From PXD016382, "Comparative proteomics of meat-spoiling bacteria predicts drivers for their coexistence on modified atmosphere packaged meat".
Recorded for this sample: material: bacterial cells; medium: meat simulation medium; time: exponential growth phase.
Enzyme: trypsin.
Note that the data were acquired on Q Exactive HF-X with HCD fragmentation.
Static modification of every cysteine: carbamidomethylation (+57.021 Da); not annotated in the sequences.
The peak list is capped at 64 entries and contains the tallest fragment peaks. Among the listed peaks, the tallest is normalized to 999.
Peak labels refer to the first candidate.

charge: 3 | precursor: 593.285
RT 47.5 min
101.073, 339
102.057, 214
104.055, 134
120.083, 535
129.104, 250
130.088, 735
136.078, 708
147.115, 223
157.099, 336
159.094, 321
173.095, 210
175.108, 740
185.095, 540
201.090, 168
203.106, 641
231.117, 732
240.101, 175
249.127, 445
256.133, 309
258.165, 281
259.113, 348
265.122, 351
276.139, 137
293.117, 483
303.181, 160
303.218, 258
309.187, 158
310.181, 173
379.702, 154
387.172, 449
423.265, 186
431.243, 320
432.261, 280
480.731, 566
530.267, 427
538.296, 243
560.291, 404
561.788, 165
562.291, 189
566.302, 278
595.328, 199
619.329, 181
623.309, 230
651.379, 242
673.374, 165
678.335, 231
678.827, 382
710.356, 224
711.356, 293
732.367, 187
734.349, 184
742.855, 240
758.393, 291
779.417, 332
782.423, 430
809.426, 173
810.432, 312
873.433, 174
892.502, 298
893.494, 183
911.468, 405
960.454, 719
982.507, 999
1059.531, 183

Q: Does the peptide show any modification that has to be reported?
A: No, there is none to report.

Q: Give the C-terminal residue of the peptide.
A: Arginine, symbol R.

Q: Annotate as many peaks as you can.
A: 960.45 (y7), 136.08 (Imm-Y), 480.73 (y7^2), 120.08 (Imm-F), 387.17 (b3-H2O), 249.13 (a2), 530.27 (y8^2), 678.83 (y10-NH3^2), 259.11 (b2-H2O), 101.07 (Imm-Q), 159.09 (Imm-W), 758.39 (y5), 432.26 (y3), 303.22 (y2), 742.86 (y11-NH3^2), 678.34 (y10-H2O^2), 623.31 (y9^2), 102.06 (a1), 595.33 (y4), 1059.53 (y8), 379.70 (y5^2)

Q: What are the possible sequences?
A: EFQQWVSDYYEKR, secure
Another precursor seems to contribute: TTAEMIDLYK (2+), giving 147.12 (y1), 203.11 (b2), 310.18 (y2), 423.27 (y3), 538.30 (y4), 651.38 (y5), 782.42 (y6), 911.47 (y7), 982.51 (y8)